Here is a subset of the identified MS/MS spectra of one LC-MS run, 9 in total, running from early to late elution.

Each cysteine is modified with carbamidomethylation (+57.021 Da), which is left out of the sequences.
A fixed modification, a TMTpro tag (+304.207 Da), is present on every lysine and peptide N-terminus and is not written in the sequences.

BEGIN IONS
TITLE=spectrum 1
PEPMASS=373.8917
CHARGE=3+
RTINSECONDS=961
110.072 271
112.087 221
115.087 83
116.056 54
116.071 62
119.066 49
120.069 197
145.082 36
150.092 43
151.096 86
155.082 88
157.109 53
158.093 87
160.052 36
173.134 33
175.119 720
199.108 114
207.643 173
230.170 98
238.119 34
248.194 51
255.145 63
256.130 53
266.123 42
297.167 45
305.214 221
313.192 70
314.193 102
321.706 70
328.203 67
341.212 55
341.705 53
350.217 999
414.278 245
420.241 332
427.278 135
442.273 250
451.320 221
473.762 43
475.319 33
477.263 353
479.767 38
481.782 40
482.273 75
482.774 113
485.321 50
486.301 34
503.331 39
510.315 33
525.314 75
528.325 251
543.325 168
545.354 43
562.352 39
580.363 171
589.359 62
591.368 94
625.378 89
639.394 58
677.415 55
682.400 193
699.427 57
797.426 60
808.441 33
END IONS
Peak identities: 175.119 -> y1+, 545.354 -> y4+, 321.706 -> y5++, 699.427 -> y6+, 350.217 -> y6++, 420.241 -> b1+, 477.263 -> b2+, 157.109 -> y1-H2O+, 158.093 -> y1-NH3+, 314.193 -> y2-NH3+, 427.278 -> y3-NH3+, 528.325 -> y4-NH3+, 625.378 -> y5-NH3+, 313.192 -> y5-NH3++, 682.400 -> y6-NH3+, 341.212 -> y6-H2O++, 341.705 -> y6-NH3++, 155.082 -> int(GP), 199.108 -> int(PT), 238.119 -> int(GPT-H2O), 256.130 -> int(GPT), 112.087 -> imm. R-NH3, 305.214 -> cleaved tag
Leading candidate: DGPTIRR via the M+1 peak
Confidence: 98%
Modified residues: only the fixed ones; Chemical formula: C41[13C]7H84N14[15N]2O14

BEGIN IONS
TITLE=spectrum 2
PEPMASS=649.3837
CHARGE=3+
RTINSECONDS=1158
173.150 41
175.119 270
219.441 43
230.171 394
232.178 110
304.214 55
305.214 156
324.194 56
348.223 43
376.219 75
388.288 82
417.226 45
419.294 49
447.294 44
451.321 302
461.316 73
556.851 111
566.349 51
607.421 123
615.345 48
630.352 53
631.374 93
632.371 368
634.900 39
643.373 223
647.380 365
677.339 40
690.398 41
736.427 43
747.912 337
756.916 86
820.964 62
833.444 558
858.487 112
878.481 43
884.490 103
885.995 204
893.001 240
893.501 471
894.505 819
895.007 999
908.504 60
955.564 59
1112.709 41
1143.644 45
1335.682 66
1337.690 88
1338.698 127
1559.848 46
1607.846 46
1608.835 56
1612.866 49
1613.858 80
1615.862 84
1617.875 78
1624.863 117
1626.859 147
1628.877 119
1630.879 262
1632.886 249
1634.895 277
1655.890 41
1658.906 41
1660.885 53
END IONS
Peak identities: 451.321 -> y1+, 566.349 -> y2+, 556.851 -> y4++, 461.316 -> b1+, 647.380 -> b3+, 324.194 -> b3++, 833.444 -> b5+, 417.226 -> b5++, 690.398 -> b7++, 747.912 -> b8++, 630.352 -> b3-NH3+, 643.373 -> parent-NH3+++, 305.214 -> cleaved tag
Leading candidate: RADADKNDK via the M+1 peak
Confidence: 98%
Modified residues: only the fixed ones; Chemical formula: C64[13C]21H144N18[15N]6O26

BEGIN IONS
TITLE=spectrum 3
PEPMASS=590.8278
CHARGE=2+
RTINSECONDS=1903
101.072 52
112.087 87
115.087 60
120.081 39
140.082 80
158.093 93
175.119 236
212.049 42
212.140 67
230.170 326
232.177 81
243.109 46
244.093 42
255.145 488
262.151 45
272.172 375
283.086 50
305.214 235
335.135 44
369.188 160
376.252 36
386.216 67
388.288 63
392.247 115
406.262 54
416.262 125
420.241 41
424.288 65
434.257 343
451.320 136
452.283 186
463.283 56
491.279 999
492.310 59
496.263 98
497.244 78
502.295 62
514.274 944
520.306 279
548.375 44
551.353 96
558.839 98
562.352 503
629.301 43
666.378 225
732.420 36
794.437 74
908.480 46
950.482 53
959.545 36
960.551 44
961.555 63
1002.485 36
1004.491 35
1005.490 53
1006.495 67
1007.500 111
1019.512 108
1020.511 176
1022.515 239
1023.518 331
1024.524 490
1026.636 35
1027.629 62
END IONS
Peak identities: 175.119 -> y1+, 272.172 -> y2+, 386.216 -> y3+, 514.274 -> y4+, 629.301 -> y5+, 452.283 -> b1+, 551.353 -> b2+, 666.378 -> b3+, 794.437 -> b4+, 908.480 -> b5+, 158.093 -> y1-NH3+, 255.145 -> y2-NH3+, 369.188 -> y3-NH3+, 496.263 -> y4-H2O+, 497.244 -> y4-NH3+, 424.288 -> a1+, 101.072 -> imm. Q, 112.087 -> imm. R-NH3, 120.081 -> imm. F, 305.214 -> cleaved tag
Leading candidate: FVDQNPR via the M+1 peak
Confidence: 99%
Modified residues: only the fixed ones; Chemical formula: C46[13C]7H83N13[15N]2O15

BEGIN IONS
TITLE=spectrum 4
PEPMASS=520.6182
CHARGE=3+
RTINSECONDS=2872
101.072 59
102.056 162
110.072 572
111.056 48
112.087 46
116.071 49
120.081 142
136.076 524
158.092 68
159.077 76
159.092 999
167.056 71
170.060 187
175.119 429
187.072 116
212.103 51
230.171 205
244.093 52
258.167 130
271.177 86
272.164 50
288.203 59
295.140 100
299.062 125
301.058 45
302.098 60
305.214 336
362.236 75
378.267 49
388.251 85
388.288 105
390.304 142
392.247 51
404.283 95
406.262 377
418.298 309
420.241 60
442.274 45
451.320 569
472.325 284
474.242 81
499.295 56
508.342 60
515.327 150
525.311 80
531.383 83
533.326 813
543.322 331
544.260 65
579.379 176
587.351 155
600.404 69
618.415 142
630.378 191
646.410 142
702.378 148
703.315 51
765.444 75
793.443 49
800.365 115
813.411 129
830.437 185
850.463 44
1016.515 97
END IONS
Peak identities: 175.119 -> y1+, 288.203 -> y2+, 472.325 -> y4+, 587.351 -> y5+, 702.378 -> y6+, 830.437 -> y7+, 1016.515 -> y8+, 406.262 -> b1+, 543.322 -> b2+, 272.164 -> b2++, 544.260 -> b6++, 158.092 -> y1-NH3+, 271.177 -> y2-NH3+, 813.411 -> y7-NH3+, 525.311 -> b2-H2O+, 378.267 -> a1+, 515.327 -> a2+, 159.077 -> int(DA-CO), 187.072 -> int(DA), 244.093 -> int(QD), 302.098 -> int(DDA), 101.072 -> imm. Q, 110.072 -> imm. H, 112.087 -> imm. R-NH3, 159.092 -> imm. W, 305.214 -> cleaved tag
Leading candidate: THWQDDALIR via the M+1 peak
Confidence: 99%
Modified residues: only the fixed ones; Chemical formula: C63[13C]7H108N18[15N]2O20

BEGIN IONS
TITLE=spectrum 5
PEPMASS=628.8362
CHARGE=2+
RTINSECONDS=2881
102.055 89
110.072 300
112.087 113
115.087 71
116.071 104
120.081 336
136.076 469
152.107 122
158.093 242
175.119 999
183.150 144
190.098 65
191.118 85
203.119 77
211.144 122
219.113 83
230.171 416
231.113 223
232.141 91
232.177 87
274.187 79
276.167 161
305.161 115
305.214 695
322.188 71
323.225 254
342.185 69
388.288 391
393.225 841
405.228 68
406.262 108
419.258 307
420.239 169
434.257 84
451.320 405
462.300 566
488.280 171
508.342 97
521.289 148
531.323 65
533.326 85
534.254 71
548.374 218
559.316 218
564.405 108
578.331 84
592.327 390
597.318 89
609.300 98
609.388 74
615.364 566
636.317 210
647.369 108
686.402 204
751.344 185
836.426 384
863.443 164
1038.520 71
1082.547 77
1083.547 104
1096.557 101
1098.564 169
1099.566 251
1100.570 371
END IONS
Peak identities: 175.119 -> y1+, 322.188 -> y2+, 393.225 -> y3+, 609.300 -> y5+, 836.426 -> y7+, 420.239 -> b1+, 533.326 -> b2+, 647.369 -> b3+, 863.443 -> b5+, 158.093 -> y1-NH3+, 305.161 -> y2-NH3+, 112.087 -> imm. R-NH3, 120.081 -> imm. F, 305.214 -> cleaved tag
Leading candidate: DLNTDAFR via the M+1 peak
Confidence: 99%
Modified residues: only the fixed ones; Chemical formula: C48[13C]7H87N13[15N]2O18

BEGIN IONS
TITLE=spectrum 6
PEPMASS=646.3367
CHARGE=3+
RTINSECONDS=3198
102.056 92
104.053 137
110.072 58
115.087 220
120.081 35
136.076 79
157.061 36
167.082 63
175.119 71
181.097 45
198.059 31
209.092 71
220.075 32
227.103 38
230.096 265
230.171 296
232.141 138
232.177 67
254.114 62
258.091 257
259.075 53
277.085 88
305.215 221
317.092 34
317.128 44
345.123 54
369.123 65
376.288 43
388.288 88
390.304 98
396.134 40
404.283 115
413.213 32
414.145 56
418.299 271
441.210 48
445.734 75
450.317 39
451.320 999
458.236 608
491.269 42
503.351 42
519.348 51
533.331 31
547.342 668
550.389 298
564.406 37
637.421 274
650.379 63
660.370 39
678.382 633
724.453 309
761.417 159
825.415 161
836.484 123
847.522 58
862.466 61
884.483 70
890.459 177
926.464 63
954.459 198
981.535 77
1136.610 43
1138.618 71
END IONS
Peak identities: 451.320 -> y1+, 550.389 -> y2+, 637.421 -> y3+, 724.453 -> y4+, 884.483 -> y5+, 981.535 -> y6+, 491.269 -> y6++, 418.299 -> b1+, 547.342 -> b2+, 678.382 -> b3+, 825.415 -> b4+, 954.459 -> b5+, 660.370 -> b3-H2O+, 761.417 -> b4-CH4SO+, 890.459 -> b5-CH4SO+, 390.304 -> a1+, 519.348 -> a2+, 926.464 -> a5+, 209.092 -> int(EP-H2O), 227.103 -> int(EP), 230.096 -> int(PC-CO), 258.091 -> int(PC), 259.075 -> int(M(ox)E-H2O), 277.085 -> int(M(ox)E), 345.123 -> int(PCS), 102.056 -> imm. E, 104.053 -> imm. M, 305.215 -> cleaved tag
Leading candidate: LEMM(ox)EPCSSVK via the M+2 peak
Confidence: 99%
Modified residues: oxidation on M4; Chemical formula: C69[13C]14H141N15[15N]4O26S3

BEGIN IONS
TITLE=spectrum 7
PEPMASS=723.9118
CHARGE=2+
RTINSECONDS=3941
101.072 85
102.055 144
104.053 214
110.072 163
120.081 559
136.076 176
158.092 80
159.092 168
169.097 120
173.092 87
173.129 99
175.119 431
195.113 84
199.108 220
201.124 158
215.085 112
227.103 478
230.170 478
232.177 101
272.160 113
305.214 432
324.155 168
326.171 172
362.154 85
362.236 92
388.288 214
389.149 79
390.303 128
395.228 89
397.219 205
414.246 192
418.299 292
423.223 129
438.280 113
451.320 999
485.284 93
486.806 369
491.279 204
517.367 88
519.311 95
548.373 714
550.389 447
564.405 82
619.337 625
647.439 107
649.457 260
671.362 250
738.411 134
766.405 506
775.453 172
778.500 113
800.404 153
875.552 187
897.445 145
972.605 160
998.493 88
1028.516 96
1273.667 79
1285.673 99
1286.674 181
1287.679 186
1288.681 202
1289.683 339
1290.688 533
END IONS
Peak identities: 175.119 -> y1+, 414.246 -> y4+, 485.284 -> y5+, 671.362 -> y6+, 800.404 -> y7+, 1028.516 -> y9+, 418.299 -> b1+, 517.367 -> b2+, 775.453 -> b4+, 158.092 -> y1-NH3+, 397.219 -> y4-NH3+, 390.303 -> a1+, 102.055 -> imm. E, 159.092 -> imm. W, 305.214 -> cleaved tag
Leading candidate: LVEEWAPAAR via the M+1 peak
Confidence: 99%
Modified residues: only the fixed ones; Chemical formula: C60[13C]7H105N15[15N]2O18

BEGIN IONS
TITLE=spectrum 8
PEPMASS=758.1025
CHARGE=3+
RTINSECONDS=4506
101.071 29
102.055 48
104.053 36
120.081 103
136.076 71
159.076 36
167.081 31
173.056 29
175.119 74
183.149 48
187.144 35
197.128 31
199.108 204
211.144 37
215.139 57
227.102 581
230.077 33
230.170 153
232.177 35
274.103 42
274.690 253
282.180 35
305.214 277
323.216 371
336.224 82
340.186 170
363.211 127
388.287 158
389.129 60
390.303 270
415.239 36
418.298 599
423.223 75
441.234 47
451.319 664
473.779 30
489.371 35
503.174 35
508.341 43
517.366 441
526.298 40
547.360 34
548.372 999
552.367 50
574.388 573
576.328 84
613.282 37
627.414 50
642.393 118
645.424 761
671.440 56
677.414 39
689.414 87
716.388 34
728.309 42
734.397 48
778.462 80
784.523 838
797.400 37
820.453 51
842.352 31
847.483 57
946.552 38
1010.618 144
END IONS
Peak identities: 451.319 -> y1+, 548.372 -> y2+, 274.690 -> y2++, 645.424 -> y3+, 323.216 -> y3++, 418.298 -> b1+, 517.366 -> b2+, 574.388 -> b3+, 671.440 -> b4+, 784.523 -> b5+, 1010.618 -> b7+, 627.414 -> y3-H2O+, 390.303 -> a1+, 489.371 -> a2+, 159.076 -> int(TG), 173.056 -> int(GD), 183.149 -> int(PL-CO), 187.144 -> int(LT-CO), 197.128 -> int(LT-H2O), 199.108 -> int(PE-CO), 211.144 -> int(PL), 215.139 -> int(LT), 227.102 -> int(PE), 230.077 -> int(DN), 274.103 -> int(TGD), 340.186 -> int(LPE), 389.129 -> int(TGDD), 441.234 -> int(PELT), 613.282 -> int(PELTGD), 102.055 -> imm. E, 305.214 -> cleaved tag
Leading candidate: IVGPLPELTGDDNPPK via the M+2 peak
Confidence: 90%
Competing matches: IVGPLPELTGDDN(deam)PPK via the M+1 peak 5%
Modified residues: only the fixed ones; Chemical formula: C90[13C]14H170N20[15N]4O31

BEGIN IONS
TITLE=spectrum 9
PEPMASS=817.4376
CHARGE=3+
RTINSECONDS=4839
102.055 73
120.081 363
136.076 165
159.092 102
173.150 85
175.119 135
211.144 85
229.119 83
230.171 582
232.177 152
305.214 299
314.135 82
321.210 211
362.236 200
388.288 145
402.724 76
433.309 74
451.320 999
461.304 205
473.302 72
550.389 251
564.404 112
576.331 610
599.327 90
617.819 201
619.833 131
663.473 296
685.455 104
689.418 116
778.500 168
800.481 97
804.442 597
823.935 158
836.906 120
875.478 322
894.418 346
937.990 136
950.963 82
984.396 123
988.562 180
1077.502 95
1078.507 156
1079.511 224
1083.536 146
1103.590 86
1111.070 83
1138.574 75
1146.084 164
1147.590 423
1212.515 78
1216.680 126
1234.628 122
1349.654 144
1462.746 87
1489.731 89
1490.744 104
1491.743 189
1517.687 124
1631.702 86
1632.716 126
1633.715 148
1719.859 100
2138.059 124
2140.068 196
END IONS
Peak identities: 451.320 -> y1+, 550.389 -> y2+, 663.473 -> y3+, 778.500 -> y4+, 1103.590 -> y7+, 1234.628 -> y8+, 617.819 -> y8++, 1349.654 -> y9+, 1462.746 -> y10+, 823.935 -> y12++, 937.990 -> y14++, 362.236 -> b1+, 461.304 -> b2+, 576.331 -> b3+, 689.418 -> b4+, 804.442 -> b5+, 875.478 -> b6+, 988.562 -> b7+, 1216.680 -> b9+, 433.309 -> a2+, 229.119 -> int(DL), 305.214 -> cleaved tag
Leading candidate: GVDLDALLDMSTDDLVK + a sodium ion in place of a proton (+21.982 Da) (site open)
Confidence: 90%

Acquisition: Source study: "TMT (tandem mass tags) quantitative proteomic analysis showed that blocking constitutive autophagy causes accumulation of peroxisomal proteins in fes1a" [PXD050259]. Species sampled: Arabidopsis thaliana. Experimental condition: material: seedlings; medium: MS solid medium. Proteolytic enzyme: trypsin. Instrument: Q Exactive HF (fragmentation by HCD).